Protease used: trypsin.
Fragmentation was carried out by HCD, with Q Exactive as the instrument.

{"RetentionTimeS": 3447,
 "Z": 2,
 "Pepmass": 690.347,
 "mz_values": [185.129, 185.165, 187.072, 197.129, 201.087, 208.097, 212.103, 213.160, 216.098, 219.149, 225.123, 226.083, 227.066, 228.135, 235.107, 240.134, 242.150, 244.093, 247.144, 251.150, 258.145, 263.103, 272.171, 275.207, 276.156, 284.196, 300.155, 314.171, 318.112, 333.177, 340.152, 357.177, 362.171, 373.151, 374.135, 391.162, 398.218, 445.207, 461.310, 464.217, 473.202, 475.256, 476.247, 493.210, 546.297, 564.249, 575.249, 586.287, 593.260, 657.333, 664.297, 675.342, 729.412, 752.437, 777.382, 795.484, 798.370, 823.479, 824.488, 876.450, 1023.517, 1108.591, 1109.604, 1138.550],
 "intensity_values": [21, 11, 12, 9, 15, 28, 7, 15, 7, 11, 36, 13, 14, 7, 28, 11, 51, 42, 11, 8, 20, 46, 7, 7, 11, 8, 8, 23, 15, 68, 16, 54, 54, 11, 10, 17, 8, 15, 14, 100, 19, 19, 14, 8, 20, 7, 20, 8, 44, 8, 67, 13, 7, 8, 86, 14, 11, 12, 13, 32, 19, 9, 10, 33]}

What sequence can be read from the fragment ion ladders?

Charge 2+ and m/z 690.347 put the neutral mass of the precursor at 1378.679 Da.

Start at 19.018 (water plus a proton) and follow the y series from the C-terminus:
y2 276.156: +257.138 = possibly E + K, or R + T (order not shown)
y3 333.177: +57.021 = G
y4 464.217: +131.040 = M
y5 593.260: +129.043 = E
y6 664.297: +71.037 = A
y7 777.382: +113.085 = L/I
y8 876.450: +99.068 = V
y9 1023.517: +147.067 = F
y10 1138.550: +115.033 = D
Delta (MH+ - last y): 241.14 = possibly L/I + Q (order not shown)

b series | from N-terminus | start H+ (1.007):
b2 242.150: +241.143 = possibly L/I + Q (order not shown)
b3 357.177: +115.027 = D

Putting the steps together: <241.143>DFVLAEMG<257.138>. This is not a full sequence. Read L as L or I.

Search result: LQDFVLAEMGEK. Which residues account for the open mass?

The gap of 241.143 is LQ, calculated 241.143.
The gap of 257.138 is EK, calculated 257.138.
The whole peptide comes to 1378.680 Da, against 1378.679 measured.

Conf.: 99%
Fragment assignments: 464.22 [y4], 777.38 [y7], 333.18 [y3], 664.30 [y6], 362.17 [int DFV], 357.18 [b3], 242.15 [b2], 263.10 [int DF], 593.26 [y5], 244.09 [int QD], 225.12 [b2-NH3], 1138.55 [y10], 876.45 [y8], 235.11 [int DF-CO], 314.17 [int LAE], 185.13 [int LA], 575.25 [y5-H2O], 258.15 [y2-H2O], 475.26 [int DFVL], 1023.52 [y9], 391.16 [int QDF], 340.15 [b3-NH3], 318.11 [int EMG], 213.16 [int VL], 201.09 [int AE], 187.07 [int GE], 276.16 [y2], 219.15 [int FV-CO], 185.17 [int VL-CO], 247.14 [int FV], 586.29 [b5-NH3], 284.20 [int VLA], 216.10 [int QD-CO]